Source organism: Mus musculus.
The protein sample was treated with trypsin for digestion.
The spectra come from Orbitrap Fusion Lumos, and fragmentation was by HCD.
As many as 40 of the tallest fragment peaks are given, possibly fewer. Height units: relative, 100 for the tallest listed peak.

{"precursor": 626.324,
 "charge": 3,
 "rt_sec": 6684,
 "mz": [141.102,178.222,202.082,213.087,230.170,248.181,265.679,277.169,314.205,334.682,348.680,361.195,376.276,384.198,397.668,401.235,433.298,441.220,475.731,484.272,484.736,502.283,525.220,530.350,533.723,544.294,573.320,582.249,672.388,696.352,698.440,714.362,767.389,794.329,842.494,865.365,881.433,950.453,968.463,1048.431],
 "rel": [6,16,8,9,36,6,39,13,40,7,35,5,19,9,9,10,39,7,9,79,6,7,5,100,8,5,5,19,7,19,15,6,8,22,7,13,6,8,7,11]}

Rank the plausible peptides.
1. (tmt)-GGGT(ph)PDANSLAPPGK(tmt)	very strong, 99%

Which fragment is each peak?
int. NS	202.08
int. PD	213.09
whole tag	230.17
y3(2+)	265.68
y4(2+)	314.21
y1	376.28
b3	401.24
y2	433.30
b4-H3PO4	484.27
y3	530.35
b4	582.25
b6-H3PO4	696.35
y5	698.44
b6	794.33
b7	865.37
b8-H3PO4	881.43
b9-H3PO4	968.46
b9-H2O	1048.43